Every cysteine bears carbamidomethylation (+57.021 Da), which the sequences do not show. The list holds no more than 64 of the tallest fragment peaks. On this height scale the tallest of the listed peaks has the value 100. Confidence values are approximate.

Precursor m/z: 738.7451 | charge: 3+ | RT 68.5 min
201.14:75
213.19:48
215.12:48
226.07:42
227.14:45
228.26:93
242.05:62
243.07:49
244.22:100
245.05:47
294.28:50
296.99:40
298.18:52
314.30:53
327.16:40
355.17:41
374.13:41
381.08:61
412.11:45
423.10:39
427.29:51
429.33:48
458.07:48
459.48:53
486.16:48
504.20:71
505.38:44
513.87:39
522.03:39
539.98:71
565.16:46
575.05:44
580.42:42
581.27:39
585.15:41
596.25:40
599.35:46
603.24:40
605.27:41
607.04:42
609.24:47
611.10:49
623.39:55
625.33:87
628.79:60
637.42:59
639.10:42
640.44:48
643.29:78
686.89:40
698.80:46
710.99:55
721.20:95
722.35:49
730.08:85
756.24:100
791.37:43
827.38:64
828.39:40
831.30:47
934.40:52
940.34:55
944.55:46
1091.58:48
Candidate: QTALQTSFGINLLALVDGQPK (confidence 90%)
Molecular formula: C99H164N26O31
Matched intensity: 18%
Bond coverage: 6 of 20
From protein: DNA gyrase subunit A (gyrA, P05653)
Species: Bacillus subtilis
Neutral mass: 2213.213 Da
Stretches of unproven order: Q1-G9, I10-L12, L15-D17, G18-Q19, P20-K21
Labelled peaks:
* 244.22 = y2
* 429.33 = y4
* 756.24 = y7
* 827.38 = y8
* 940.34 = y9
* 934.40 = b9
* 730.08 = b14++
* 643.29 = y6 or b6
* 828.39 = y8 13C

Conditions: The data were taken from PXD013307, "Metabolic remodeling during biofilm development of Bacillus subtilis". Sample: Bacillus subtilis subsp. subtilis NCIB 3610 = ATCC 6051 = DSM 10. Sample details: strain: NCIB 3610; material: pellicle biofilm cells; time: 28 h. Cleaved with trypsin. Peptide fragmentation: HCD. Expect fragment mass errors of up to 0.5 m/z.